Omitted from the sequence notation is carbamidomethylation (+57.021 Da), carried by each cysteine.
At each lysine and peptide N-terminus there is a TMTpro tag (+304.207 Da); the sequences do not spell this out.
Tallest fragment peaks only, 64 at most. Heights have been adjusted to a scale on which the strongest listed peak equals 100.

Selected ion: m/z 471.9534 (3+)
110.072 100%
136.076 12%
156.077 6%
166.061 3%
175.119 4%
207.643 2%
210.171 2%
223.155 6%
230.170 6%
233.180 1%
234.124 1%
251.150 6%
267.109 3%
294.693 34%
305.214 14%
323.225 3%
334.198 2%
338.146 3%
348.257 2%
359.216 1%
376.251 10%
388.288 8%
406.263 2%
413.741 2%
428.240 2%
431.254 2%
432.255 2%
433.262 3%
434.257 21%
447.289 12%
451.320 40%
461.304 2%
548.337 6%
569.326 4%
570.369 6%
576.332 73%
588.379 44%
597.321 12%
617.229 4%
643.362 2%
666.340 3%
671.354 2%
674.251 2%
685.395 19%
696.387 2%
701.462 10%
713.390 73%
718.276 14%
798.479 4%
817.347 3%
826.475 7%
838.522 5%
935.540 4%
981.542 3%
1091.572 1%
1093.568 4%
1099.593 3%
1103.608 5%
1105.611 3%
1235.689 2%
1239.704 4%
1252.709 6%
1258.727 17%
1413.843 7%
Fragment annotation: y1 at 451.320, y2 at 588.379, y2^2 at 294.693, y3 at 701.462, y4 at 838.522, b1 at 376.251, b2 at 447.289, b3 at 576.332, b4 at 713.390, b5 at 826.475, b5^2 at 413.741, y2-H2O at 570.369, a1 at 348.257, a3 at 548.337, a4 at 685.395, a5 at 798.479, prec at 1413.843, int(HI-CO) at 223.155, int(HI) at 251.150, int(EH) at 267.109, int(AEH) at 338.146, imm(H) at 110.072, intact tag at 305.214
Possible identities:
  AAEHIHK	secure
Modifications: only the fixed ones
Monoisotopic mass: 1412.8385 Da
Precursor error: -0.1 ppm
Source protein: 5-phosphohydroxy-L-lysine phospho-lyase (LOC103068075, A0A9F3QSN5)
Species: Python bivittatus
Measured neutral mass: 1412.838 Da
Stretches of unproven order: none

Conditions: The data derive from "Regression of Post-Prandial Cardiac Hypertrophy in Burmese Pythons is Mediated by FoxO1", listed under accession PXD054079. Taxon: Python bivittatus. Experimental condition: material: heart ventricle tissue; mixed: pooled feeding timepoints (TMT multiplex). Digestion was done with trypsin. These spectra were measured on Q Exactive HF-X. Note that fragments of known charge are reported as if singly charged.